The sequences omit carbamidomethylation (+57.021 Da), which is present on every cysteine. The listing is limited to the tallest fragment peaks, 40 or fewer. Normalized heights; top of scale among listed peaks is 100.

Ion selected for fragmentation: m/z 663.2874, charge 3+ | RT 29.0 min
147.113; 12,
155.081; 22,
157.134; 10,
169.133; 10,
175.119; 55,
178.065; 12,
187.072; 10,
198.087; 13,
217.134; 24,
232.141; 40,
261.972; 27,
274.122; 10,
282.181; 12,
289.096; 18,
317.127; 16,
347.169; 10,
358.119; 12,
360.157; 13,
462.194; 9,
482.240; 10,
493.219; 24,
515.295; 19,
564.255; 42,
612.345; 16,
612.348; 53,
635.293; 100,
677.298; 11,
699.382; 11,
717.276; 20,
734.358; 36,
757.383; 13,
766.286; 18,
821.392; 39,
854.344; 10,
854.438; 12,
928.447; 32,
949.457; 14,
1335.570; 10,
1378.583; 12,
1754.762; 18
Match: CGVM[+15.9949]ASSGLCQSVAASCAR
Reliability: 99%
Alternatives: none found
Modifications: oxidation on M4 | Monoisotopic mass: 1986.8380 Da | Matched intensity: 44% | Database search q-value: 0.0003 | Residues the ladder does not order: C1-V3, M4-G8, L9-C10, S16-A18
Fragment ions:
m/z 635.29: y6
m/z 175.12: y1
m/z 564.26: y5
m/z 821.39: y8
m/z 734.36: y7
m/z 493.22: y4
m/z 766.29: b8
m/z 289.10: internal-CQ
m/z 317.13: b3
m/z 949.46: y9
m/z 274.12: y5-NH3 2+

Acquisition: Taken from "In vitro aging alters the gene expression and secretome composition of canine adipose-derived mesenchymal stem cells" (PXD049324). organism=Canis lupus familiaris. Conditions of this sample: strain: adipose-derived mesenchymal stem cells; material: secretome (conditioned culture medium); health: healthy donor; medium: serum-free DMEM low glucose, 48 h; extract: TCA/deoxycholate protein precipitation, trypsin digest. Protease: trypsin. Recorded on Q Exactive Plus.